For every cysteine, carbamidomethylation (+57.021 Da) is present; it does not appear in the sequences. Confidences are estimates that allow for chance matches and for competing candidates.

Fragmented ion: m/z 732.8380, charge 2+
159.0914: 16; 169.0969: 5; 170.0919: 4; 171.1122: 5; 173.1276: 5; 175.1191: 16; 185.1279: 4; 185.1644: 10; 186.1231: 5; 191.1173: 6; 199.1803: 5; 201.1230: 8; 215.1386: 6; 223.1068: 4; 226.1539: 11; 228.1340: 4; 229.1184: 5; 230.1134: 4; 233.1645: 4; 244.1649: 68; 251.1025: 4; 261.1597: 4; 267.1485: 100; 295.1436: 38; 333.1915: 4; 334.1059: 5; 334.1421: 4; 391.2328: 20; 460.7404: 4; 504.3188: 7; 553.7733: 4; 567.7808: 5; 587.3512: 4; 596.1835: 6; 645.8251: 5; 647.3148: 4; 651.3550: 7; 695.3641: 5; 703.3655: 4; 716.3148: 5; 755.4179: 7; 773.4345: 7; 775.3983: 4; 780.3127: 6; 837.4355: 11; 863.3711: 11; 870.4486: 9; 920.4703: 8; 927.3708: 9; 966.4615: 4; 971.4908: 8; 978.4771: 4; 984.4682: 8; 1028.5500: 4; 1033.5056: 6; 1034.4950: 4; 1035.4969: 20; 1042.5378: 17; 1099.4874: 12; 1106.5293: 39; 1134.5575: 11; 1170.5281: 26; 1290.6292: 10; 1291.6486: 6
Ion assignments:
- y2, 244.1649
- y3, 391.2328
- y4, 504.3188
- y5, 651.3550
- y6, 837.4355
- y7, 984.4682
- y8, 1099.4874
- y9, 1170.5281
- b2, 295.1436
- y2-H2O, 226.1539
- y5-CH4SO, 587.3512
- y6-CH4SO, 773.4345
- y7-CH4SO, 920.4703
- y8-CH4SO, 1035.4969
- y9-CH4SO, 1106.5293
- a2, 267.1485
- internal LF-CO, 233.1645
- internal LF, 261.1597
- internal ADM[Oxidation], 334.1059
- internal FAD, 334.1421
- internal DM[Oxidation]WM[Oxidation], 596.1835
- imm. W, 159.0914
ID: FFADM[Oxidation]WM[Oxidation]LFPK
Match probability: 99%
PTMs: oxidation on M5 and oxidation on M7 | Calculated mass: 1463.6618 Da | Mass error: -0.2 ppm | Bond coverage: 8 of 10 | Residues whose order the peaks leave open: P10-K11

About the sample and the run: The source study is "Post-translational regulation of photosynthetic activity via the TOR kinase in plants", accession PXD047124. Species: Nicotiana benthamiana. Experimental condition: material: leaf; treatment: biotin labelling; time: 30 min; extract: streptavidin enrichment of biotinylated proteins. Protease for the digest: trypsin. MS/MS on Q Exactive, fragmentation by HCD.